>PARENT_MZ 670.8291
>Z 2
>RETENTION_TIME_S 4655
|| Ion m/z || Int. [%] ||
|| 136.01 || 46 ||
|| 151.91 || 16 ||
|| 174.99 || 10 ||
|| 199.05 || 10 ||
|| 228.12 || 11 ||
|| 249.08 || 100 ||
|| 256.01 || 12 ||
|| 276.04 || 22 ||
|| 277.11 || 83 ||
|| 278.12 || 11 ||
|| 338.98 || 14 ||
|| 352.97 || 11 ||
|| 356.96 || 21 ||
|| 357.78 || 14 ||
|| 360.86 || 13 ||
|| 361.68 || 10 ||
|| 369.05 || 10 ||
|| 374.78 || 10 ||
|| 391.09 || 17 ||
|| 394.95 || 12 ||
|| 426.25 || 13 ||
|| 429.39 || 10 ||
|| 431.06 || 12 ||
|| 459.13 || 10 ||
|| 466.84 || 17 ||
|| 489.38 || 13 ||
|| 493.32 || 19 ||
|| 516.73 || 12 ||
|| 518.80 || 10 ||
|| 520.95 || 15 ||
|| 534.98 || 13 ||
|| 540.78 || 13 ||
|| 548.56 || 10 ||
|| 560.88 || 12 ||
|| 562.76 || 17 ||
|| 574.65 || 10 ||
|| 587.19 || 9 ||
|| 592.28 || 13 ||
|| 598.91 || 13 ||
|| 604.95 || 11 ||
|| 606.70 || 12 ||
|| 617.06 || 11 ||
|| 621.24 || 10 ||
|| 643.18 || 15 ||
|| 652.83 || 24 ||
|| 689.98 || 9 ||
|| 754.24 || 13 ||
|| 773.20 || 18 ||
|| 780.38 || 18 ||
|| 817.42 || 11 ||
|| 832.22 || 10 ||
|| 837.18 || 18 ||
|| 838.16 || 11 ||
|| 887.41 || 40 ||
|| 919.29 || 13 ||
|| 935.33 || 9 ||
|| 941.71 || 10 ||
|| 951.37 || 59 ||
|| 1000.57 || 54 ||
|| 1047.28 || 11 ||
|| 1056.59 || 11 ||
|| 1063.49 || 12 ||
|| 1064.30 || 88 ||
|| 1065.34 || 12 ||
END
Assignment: YILNGEM(ox)IDTR, probability 0.99
PTMs: oxidation on M7; Theoretical neutral mass: 1339.6442 Da; Precursor mass error: -0.4 ppm; Matched intensity: 35%; Observed mass: 1339.644 Da
Peak identities: y1 at 174.99, a2 at 249.08, y2 at 276.04, b2 at 277.11, y3 at 391.09, y6 at 780.38, y7 or b7 at 837.18, y8 at 951.37, b9-H2O or y9-NH3 at 1047.28, y9 at 1064.30

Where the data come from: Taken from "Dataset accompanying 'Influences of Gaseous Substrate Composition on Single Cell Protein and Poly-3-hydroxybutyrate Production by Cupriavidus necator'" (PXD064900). Species: Cupriavidus necator H16. Cupriavidus necator was grown in bioreactors on different H2:CO2 gas ratios (1:1, 3:1, 8:1) to study single cell protein and PHB production. Cell pellets were sampled on days 0, 1 and 7 for label-free proteomics to compare protein expression across gas ratios and time. Enzyme: trypsin. The instrument used was Orbitrap Fusion Lumos. Fragment masses are of low resolution, good to about 0.5 m/z.